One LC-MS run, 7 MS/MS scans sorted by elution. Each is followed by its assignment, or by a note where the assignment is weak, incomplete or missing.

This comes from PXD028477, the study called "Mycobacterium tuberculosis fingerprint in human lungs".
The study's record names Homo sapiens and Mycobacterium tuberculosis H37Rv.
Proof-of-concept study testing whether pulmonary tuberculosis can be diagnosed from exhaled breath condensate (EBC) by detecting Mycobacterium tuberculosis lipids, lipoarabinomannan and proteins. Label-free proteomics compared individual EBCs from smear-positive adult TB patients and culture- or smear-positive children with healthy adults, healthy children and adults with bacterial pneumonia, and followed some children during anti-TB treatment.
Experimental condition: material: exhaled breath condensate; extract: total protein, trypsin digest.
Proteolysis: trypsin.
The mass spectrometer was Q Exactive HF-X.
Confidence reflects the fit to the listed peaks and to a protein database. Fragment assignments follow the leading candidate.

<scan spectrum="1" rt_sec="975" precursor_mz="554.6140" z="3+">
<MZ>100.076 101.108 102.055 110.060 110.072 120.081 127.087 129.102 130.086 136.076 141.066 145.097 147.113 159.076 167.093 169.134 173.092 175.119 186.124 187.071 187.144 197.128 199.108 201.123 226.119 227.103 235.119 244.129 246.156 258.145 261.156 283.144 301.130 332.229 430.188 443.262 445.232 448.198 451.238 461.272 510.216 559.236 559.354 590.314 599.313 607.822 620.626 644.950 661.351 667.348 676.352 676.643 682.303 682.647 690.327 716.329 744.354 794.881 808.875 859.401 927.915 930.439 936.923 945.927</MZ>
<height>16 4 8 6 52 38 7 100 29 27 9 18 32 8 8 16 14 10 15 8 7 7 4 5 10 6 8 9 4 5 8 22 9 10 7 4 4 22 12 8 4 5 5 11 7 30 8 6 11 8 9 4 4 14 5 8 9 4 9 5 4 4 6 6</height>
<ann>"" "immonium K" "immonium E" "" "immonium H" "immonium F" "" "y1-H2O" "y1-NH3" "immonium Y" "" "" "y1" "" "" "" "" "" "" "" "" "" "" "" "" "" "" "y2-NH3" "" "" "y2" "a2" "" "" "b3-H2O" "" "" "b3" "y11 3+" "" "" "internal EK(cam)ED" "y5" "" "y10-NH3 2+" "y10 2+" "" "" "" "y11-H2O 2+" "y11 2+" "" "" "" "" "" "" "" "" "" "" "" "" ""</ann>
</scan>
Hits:
1) FYHPEK(cam)EDGKLNK (0.55)
2) FYHPE(cam)KEDGKLNK (0.05)
The peaks do not settle the modification site.

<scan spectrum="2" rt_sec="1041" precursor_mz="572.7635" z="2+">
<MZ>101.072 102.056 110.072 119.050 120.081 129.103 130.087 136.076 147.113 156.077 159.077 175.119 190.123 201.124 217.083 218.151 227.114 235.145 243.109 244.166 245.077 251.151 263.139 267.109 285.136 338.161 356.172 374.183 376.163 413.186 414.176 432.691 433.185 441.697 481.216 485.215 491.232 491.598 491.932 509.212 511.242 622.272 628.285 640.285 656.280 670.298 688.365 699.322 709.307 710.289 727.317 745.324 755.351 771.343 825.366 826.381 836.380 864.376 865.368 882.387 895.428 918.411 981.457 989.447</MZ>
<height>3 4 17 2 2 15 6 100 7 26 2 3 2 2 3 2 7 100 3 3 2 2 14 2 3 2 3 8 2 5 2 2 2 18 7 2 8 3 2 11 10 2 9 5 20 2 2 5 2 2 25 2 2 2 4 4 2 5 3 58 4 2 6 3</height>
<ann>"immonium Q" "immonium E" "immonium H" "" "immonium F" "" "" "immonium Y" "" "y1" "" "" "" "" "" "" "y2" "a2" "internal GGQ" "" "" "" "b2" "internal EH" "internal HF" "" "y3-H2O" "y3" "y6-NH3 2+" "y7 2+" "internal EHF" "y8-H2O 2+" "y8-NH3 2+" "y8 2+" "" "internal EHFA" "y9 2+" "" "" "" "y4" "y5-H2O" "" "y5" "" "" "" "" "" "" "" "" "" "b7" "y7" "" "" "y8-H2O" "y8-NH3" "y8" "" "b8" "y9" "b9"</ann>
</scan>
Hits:
1) YVGGQEHFAH (0.99)

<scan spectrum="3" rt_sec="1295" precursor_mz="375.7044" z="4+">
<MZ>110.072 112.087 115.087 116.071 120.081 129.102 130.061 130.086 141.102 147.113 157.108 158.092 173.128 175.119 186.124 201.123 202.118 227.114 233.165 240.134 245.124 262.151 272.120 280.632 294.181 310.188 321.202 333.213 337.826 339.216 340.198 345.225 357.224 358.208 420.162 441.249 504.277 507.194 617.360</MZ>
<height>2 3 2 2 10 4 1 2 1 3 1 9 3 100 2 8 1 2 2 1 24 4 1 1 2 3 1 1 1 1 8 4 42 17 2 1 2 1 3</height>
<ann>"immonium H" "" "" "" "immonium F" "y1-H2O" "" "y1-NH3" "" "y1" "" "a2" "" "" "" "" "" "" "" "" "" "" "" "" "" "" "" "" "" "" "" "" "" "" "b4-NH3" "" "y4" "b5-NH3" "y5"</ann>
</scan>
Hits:
1) QGHNSVFLIK(cam)GDK (0.35)

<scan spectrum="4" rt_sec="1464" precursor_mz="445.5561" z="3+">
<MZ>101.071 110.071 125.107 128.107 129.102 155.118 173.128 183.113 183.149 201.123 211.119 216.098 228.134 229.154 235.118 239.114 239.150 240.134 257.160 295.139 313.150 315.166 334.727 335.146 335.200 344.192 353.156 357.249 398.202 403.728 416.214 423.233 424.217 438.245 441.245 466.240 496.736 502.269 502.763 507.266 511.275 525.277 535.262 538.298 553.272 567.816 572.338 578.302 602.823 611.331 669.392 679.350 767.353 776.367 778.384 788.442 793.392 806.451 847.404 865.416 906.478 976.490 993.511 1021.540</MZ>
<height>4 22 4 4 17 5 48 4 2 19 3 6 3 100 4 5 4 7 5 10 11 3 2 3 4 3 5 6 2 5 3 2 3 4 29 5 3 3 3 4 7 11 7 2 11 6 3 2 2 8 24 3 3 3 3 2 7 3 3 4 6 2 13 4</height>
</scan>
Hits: no reliable match

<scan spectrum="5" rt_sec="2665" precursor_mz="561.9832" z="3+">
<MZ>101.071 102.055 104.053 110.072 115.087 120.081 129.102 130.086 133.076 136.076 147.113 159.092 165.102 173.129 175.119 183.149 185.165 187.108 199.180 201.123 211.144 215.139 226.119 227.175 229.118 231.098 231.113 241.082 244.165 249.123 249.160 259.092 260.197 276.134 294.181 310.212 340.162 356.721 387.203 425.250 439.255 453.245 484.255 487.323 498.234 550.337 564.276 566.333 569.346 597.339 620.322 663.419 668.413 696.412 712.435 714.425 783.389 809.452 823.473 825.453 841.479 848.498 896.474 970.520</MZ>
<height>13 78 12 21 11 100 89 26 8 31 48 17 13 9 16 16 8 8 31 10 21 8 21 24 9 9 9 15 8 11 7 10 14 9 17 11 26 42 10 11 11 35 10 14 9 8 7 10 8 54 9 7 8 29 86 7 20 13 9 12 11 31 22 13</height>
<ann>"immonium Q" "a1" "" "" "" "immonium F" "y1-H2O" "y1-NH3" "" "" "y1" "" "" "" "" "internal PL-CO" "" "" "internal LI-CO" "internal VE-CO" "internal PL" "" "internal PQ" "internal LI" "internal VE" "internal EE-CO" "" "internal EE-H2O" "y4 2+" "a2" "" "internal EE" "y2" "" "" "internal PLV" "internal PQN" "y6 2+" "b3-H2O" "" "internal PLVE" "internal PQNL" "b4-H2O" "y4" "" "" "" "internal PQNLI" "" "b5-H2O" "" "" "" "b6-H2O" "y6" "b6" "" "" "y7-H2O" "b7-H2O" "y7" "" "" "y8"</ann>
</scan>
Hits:
1) EFKPLVEEPQNLIK (0.90)

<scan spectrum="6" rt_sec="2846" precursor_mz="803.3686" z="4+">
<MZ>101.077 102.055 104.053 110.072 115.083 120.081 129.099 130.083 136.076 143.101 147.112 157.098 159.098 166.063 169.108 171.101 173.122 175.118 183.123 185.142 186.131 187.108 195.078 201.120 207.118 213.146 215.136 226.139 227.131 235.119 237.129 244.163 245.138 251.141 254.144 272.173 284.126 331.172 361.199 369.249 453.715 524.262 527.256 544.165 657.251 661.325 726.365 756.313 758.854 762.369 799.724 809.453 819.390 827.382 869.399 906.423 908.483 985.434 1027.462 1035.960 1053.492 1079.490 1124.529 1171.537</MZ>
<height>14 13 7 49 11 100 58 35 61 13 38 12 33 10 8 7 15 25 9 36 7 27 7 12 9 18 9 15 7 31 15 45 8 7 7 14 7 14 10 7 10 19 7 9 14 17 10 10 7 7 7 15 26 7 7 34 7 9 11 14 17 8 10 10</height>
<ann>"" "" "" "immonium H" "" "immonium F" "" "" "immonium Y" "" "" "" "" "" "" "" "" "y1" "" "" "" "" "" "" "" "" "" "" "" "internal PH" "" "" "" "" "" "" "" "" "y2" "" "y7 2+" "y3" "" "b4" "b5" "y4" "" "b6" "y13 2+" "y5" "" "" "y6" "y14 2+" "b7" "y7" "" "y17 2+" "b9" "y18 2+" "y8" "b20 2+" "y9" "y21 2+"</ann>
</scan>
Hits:
1) C(cys)SPHLVLSALTSDNHGATYAFSGTHYWR (0.85)

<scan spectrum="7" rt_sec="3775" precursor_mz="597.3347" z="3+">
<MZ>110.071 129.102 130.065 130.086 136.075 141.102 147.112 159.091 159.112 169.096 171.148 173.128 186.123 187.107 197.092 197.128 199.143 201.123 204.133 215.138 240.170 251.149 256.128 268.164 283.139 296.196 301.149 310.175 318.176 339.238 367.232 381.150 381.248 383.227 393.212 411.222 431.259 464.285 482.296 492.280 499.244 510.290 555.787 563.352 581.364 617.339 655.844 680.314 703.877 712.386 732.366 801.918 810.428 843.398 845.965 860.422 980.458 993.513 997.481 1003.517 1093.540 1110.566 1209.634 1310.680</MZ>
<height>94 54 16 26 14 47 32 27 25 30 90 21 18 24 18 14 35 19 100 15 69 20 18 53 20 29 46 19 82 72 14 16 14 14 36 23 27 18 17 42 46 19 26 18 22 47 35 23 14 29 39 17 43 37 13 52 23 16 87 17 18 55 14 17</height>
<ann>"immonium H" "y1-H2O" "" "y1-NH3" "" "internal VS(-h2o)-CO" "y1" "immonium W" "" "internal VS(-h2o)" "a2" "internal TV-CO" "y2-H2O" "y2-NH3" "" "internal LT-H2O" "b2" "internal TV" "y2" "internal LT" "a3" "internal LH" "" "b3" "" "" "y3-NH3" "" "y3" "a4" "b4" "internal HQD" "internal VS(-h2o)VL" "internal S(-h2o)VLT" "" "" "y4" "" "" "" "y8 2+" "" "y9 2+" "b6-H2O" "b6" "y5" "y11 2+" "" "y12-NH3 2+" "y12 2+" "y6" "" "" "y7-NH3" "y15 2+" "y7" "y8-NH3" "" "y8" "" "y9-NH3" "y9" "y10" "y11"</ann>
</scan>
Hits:
1) VVS(-h2o)VLTVLHQDWLNGK (0.85)